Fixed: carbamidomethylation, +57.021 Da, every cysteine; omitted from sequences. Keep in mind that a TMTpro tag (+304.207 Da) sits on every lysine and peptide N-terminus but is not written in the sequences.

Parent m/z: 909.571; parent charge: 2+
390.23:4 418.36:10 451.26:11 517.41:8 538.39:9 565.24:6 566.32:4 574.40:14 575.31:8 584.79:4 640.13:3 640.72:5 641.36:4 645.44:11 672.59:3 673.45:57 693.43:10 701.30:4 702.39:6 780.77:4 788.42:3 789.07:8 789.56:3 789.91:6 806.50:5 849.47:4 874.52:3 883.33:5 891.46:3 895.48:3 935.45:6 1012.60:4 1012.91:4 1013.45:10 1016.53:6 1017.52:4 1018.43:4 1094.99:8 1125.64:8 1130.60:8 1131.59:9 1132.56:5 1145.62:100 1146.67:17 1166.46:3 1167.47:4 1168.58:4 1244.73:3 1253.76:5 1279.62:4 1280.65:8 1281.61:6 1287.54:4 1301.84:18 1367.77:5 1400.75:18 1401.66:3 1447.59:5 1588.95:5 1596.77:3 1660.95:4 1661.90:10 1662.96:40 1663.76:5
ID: LVGVPIELGANK
Certainty: confident, 99%
Share of listed intensity explained: 57%
Precursor neutral mass: 1817.127 Da
Peptide ends: one end was not made by the enzyme
Order not shown by the fragments: P5-I6, G9-A10
Identified fragments:
390.23  a1
418.36  b1
451.26  y1
517.41  b2
565.24  y2
574.40  b3
645.44  a4
673.45  b4
693.43  y4
788.42  y5-H2O
789.56  y5-NH3
806.50  y5
935.45  y6
1012.60  b7
1125.64  b8
1145.62  y8
1146.67  y8 iso1
1244.73  y9
1253.76  b10
1301.84  y10
1367.77  b11
1400.75  y11
1401.66  y11 iso1

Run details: The sample comes from Streptomyces formicae. Sample details: material: whole-cell biomass; medium: SFM agar; time: 5 days growth. The proteins had been digested by trypsin. The fragmentation method was CID, and the measurements were made on Orbitrap Eclipse. Fragment m/z values are accurate only to about 0.5.